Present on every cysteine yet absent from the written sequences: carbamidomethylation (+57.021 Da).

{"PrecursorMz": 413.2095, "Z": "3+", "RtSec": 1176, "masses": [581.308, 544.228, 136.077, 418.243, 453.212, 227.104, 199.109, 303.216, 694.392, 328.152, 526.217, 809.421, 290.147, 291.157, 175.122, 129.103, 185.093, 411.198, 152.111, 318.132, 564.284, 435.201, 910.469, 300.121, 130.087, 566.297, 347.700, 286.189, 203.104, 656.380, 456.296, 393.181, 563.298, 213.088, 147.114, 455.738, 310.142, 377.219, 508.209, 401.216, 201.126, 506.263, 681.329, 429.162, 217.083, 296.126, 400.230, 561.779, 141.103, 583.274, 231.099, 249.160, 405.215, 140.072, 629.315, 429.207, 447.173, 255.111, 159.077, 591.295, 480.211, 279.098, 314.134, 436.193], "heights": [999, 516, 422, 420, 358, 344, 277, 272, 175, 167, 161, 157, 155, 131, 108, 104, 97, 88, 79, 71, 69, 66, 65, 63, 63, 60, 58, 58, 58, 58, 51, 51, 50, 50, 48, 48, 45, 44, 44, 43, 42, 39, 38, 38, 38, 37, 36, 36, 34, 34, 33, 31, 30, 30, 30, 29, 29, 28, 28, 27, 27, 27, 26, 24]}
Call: PETTDIYDRK, 0.99
Bond coverage: 8 of 9
Termini: one end was not made by the enzyme
Annotation: 129.103 (y1-H2O), 130.087 (y1-NH3), 136.077 (immonium Y), 147.114 (y1), 152.111 (y2²⁺), 185.093 (internal TT-H2O), 199.109 (a2), 203.104 (internal TT), 213.088 (internal ET-H2O), 217.083 (internal TD), 227.104 (b2), 231.099 (internal ET), 279.098 (internal YD), 286.189 (y2-NH3), 291.157 (y4²⁺), 300.121 (internal TTD-H2O), 303.216 (y2), 310.142 (b3-H2O), 318.132 (internal TTD), 328.152 (b3), 347.700 (y5²⁺), 400.230 (y3-H2O), 401.216 (y3-NH3), 405.215 (y6²⁺), 418.243 (y3), 435.201 (internal YDR), 447.173 (internal ETTD), 455.738 (y7²⁺), 506.263 (y8²⁺), 526.217 (b5-H2O), 544.228 (b5), 561.779 (y9-H2O²⁺), 563.298 (y4-H2O), 564.284 (y4-NH3), 581.308 (y4), 694.392 (y5), 809.421 (y6), 910.469 (y7)

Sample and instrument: Conditions of this sample: run type: standard; material: synthetic tryptic peptide pool. Spectra were acquired by HCD fragmentation; the instrument was Orbitrap Fusion ETD. Origin: chemical peptide synthesis.